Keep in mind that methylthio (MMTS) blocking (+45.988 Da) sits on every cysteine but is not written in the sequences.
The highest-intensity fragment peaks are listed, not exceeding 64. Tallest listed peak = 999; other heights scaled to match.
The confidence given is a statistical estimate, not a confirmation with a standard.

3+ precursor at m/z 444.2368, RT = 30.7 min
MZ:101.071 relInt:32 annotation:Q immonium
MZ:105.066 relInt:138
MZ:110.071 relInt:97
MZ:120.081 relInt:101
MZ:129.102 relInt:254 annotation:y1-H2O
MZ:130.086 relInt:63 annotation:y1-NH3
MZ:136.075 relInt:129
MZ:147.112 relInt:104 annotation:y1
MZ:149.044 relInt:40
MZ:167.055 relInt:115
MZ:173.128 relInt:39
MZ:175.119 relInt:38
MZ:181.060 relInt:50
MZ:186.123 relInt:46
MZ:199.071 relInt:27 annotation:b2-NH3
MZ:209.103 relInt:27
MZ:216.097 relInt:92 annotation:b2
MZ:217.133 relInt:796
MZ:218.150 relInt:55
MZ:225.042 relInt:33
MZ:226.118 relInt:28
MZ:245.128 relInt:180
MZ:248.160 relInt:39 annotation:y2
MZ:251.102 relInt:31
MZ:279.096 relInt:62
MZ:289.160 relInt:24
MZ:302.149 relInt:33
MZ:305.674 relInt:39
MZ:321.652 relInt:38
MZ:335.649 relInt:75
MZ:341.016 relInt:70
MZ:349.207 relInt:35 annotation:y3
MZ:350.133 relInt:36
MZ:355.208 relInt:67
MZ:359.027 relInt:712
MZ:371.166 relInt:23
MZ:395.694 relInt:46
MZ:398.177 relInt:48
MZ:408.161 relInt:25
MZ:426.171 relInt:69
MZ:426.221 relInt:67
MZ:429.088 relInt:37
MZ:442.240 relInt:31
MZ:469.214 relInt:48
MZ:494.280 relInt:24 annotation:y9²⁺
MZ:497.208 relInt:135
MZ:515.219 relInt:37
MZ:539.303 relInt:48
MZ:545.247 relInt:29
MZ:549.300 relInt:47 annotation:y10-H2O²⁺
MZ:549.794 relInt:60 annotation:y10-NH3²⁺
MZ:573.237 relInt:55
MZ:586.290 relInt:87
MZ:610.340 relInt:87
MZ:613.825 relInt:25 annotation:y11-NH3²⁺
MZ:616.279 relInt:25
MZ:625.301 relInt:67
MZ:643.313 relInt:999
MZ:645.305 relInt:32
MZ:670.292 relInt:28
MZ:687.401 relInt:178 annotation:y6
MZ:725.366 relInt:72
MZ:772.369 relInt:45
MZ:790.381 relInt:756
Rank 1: SQQDGKPQITTK [90%]
Mass error: -0.2 ppm; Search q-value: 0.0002; Species: Saccharomyces cerevisiae; Precursor neutral mass: 1329.689 Da; Order not shown by the fragments: S1-Q2, D4-K6, P7-I9
Probable second peptide in the scan: YDALHNR, 2+, precursor 444.72. Ions: 175.119 is y1; 279.096 is b2; 289.160 is y2; 350.133 is b3; 426.221 is y3; 539.303 is y4; 610.340 is y5; 725.366 is y6

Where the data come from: organism=Saccharomyces cerevisiae. Conditions of this sample: material: whole cell lysate, affinity pulldown eluate; medium: YPD; time: mid-exponential phase. Digestion protease: trypsin. The mass spectrometer was Q Exactive.